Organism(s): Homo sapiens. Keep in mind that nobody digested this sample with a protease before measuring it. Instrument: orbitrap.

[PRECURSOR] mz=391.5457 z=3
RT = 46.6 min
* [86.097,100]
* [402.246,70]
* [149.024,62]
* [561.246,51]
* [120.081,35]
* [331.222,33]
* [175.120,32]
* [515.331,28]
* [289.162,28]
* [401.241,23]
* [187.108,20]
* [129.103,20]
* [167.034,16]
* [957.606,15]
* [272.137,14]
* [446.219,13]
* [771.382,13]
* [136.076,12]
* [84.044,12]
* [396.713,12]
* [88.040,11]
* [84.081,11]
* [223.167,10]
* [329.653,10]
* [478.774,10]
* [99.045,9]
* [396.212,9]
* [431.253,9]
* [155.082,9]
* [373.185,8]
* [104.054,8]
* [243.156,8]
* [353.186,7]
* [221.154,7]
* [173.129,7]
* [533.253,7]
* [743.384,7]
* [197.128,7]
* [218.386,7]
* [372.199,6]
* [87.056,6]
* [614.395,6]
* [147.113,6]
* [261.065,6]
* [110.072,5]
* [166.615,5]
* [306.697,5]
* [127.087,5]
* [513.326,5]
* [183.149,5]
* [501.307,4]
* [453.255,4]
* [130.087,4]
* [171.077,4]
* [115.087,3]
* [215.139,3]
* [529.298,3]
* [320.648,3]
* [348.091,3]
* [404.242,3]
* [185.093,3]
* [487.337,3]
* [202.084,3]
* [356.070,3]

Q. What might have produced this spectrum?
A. DTRMGPLINR
P(correct): 99%

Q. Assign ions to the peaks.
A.
  86.097 L/I immonium
  402.246 y3
  561.246 b5
  175.120 y1
  515.331 y4
  289.162 y2
  272.137 y2-NH3
  446.219 internal TRMG
  771.382 b7
  88.040 a1
  329.653 b6++
  478.774 y8++
  155.082 internal GP
  373.185 b3
  104.054 M immonium
  533.253 a5
  743.384 a7
  87.056 N immonium
  306.697 y5++
  127.087 internal GP-CO
  529.298 y9++
  320.648 b6-H2O++